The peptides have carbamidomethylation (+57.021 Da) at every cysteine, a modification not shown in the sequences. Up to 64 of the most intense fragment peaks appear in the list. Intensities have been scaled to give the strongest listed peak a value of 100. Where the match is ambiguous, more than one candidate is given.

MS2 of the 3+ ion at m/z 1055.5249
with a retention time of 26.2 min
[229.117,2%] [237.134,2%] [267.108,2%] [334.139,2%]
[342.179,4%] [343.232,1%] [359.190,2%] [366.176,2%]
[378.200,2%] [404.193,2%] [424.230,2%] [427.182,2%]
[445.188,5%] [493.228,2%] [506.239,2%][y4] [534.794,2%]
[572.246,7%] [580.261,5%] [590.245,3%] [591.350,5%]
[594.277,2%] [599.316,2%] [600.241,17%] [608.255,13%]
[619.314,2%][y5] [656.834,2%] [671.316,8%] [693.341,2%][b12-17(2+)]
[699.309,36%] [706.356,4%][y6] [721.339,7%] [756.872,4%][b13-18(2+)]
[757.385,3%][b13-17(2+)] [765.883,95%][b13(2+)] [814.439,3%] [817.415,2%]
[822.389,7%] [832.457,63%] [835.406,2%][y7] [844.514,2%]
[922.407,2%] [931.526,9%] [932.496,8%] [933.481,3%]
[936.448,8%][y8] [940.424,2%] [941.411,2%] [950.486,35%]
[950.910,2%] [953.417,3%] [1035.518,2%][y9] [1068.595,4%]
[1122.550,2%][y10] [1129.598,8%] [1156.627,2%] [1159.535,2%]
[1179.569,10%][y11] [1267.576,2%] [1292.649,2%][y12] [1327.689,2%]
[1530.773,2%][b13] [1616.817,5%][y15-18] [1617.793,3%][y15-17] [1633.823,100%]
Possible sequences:
1) AVNEKSCNCLLLKVN(+0.98)QIGSVTESLQACK (prob. 25%)
2) AVNEKSCNCLLLKVNQIGSVTESLQACK as its M+1 isotope (prob. 20%)
3) AVNEKSCNCLLLKVNQ(+0.98)IGSVTESLQACK (prob. 20%)
4) AVN(+0.98)EKSCNCLLLKVNQIGSVTESLQACK (prob. 15%)
Observed mass: 3163.553 Da

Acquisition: The biological source of the sample is Homo sapiens. Sample conditions: run type: fraction series; strain: MHCC97H; material: cells; health: hepatocellular carcinoma; method: Q Exactive, data-dependent LC-MS/MS; fraction: fraction 6. Fragmentation method: HCD.